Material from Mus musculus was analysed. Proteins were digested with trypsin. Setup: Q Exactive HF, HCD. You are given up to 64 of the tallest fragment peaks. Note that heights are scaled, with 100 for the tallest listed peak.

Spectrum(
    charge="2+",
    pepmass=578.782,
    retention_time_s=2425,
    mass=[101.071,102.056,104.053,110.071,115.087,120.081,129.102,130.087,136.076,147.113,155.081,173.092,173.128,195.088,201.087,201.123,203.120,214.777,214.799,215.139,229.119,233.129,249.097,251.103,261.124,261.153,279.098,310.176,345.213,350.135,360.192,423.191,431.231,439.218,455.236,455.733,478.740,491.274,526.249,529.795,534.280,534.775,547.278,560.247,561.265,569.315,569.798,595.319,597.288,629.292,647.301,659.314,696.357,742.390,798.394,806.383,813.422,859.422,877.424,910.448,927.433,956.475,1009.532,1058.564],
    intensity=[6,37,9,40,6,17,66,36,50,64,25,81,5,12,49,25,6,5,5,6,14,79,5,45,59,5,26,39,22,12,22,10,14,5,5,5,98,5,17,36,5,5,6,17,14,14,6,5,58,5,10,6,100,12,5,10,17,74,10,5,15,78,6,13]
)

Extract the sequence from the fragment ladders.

The precursor sits at m/z 578.782 with charge 2+, so the neutral mass is 1155.549 Da.

From the C-terminus, the y series, with water plus one proton (19.018) as its origin:
y1 147.113: +128.095 = K
y2 310.176: +163.063 = Y
y3 439.218: +129.042 = E
y4 526.249: +87.031 = S
y5 597.288: +71.039 = A
y6 696.357: +99.069 = V
y7 859.422: +163.065 = Y
y8 956.475: +97.053 = P
From the last y ion to the intact peptide (MH+): 200.08 = a gap that may be A + E, or C + P (this step gives no order)

These steps get as far as [gap 200.08]PYVASEYK, leaving the gaps open.

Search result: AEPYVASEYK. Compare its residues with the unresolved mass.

200.08 Da is AE, whose residues add up to 200.080.
Whole peptide: calculated 1155.545 Da, measured 1155.549.

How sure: near certain, 99%
Ion assignments: 102.056 [imm(E)], 129.102 [y1-H2O], 130.087 [y1-NH3], 136.076 [imm(Y)], 147.113 [y1], 173.092 [a2], 201.087 [b2], 233.129 [internal PY-CO], 261.124 [internal PY], 310.176 [y2], 360.192 [internal PYV], 431.231 [internal PYVA], 439.218 [y3], 478.740 [y8++], 526.249 [y4], 597.288 [y5], 647.301 [internal PYVASE], 696.357 [y6], 859.422 [y7], 956.475 [y8]